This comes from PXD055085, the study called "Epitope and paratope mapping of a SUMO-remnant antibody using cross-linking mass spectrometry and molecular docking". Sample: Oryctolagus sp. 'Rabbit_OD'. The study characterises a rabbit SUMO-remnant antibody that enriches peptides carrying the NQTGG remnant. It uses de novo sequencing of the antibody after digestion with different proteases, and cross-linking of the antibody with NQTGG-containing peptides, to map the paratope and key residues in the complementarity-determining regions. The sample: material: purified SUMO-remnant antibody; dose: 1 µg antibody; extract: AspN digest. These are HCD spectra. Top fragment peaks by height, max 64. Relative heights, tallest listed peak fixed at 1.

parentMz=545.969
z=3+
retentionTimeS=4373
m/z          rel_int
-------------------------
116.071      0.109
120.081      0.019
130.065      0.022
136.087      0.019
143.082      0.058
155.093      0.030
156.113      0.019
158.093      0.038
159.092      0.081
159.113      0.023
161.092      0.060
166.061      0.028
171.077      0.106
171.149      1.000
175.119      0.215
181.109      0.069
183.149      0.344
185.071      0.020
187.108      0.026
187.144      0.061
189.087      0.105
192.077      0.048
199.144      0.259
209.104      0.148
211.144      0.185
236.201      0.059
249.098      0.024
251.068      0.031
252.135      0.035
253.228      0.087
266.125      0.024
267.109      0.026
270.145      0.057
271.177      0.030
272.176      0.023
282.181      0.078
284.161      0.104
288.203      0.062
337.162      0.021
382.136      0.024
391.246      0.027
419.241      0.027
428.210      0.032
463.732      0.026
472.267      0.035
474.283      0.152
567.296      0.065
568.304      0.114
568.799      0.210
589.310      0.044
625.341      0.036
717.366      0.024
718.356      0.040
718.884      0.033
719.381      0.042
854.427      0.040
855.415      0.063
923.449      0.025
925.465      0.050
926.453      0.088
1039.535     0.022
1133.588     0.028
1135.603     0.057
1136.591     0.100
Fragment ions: {"175.119": "y1", "288.203": "y2", "474.283": "y3", "589.310": "y4", "718.356": "y5", "855.415": "y6", "428.210": "y6^2", "926.453": "y7", "463.732": "y7^2", "1039.535": "y8", "1136.591": "y9", "568.799": "y9^2", "625.341": "y10^2", "719.381": "y12^2", "199.144": "b2", "158.093": "y1-17", "271.177": "y2-17", "171.149": "a2", "159.113": "internal VS-28", "161.092": "internal ST-28", "171.077": "internal ST-18", "181.109": "internal AH-28", "183.149": "internal LP-28", "187.108": "internal VS", "189.087": "internal ST", "209.104": "internal AH", "211.144": "internal LP", "267.109": "internal HQ[Deamidated]", "282.181": "internal PIA", "382.136": "internal HQ[Deamidated]D", "419.241": "internal PIAH", "159.092": "imm W"}
Plausible peptides:
1) VVSTLPIAHQ[Deamidated]DWLR, 0.98
Modified residues: deamidation on Q10; Elemental formula: C75H118N20O21; Explained intensity: 73%; Bond coverage: 11 of 13; Protein match: Immunoglobulin heavy constant mu (IGHM, G1THZ6); Location: 192-205; Precursor neutral mass: 1634.885 Da